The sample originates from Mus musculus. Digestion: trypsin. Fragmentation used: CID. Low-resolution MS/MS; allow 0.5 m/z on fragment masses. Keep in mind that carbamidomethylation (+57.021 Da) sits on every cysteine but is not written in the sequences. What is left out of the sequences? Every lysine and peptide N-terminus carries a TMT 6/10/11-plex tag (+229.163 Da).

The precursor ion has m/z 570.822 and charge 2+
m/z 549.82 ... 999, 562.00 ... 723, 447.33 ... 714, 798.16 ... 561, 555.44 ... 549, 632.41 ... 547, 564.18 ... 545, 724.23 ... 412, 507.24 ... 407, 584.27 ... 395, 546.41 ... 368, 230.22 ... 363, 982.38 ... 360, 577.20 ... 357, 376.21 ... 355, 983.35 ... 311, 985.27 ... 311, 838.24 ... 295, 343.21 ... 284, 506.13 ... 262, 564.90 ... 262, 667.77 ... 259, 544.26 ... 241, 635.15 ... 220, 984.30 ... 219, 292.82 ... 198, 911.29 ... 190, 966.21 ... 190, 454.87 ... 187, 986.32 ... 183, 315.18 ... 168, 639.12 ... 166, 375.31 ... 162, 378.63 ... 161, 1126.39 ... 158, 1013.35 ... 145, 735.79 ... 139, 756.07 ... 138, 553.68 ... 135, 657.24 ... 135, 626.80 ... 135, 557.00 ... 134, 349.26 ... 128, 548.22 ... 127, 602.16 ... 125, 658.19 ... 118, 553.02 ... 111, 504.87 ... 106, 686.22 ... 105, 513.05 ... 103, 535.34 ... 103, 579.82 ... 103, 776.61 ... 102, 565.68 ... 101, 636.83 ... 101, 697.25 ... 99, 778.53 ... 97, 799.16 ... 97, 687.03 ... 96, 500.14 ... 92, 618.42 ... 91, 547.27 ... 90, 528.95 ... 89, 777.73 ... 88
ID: LYAFNQR
Estimated confidence: high, 98%
Modified residues: only the fixed ones
Molecular formula: C50[13C]4H82N13[15N]O13
Monoisotopic mass: 1139.6290 Da
Share of listed intensity explained: 26%
Bond coverage: 5 of 6
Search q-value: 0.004
Protein match: Polypeptide N-acetylgalactosaminyltransferase 14 (Galnt14, Q8BVG5)
Protein positions: 76-82
Protein's organism: Mus musculus
Measured neutral mass: 1139.629 Da
Order not shown by the fragments: Q6-R7
Peak assignments: 315.18 = a1, 343.21 = b1, 506.13 = b2, 562.00 = precursor-H2O++, 564.18 = y4, 577.20 = b3, 635.15 = y5, 724.23 = b4, 798.16 = y6, 799.16 = y6 isotope, 838.24 = b5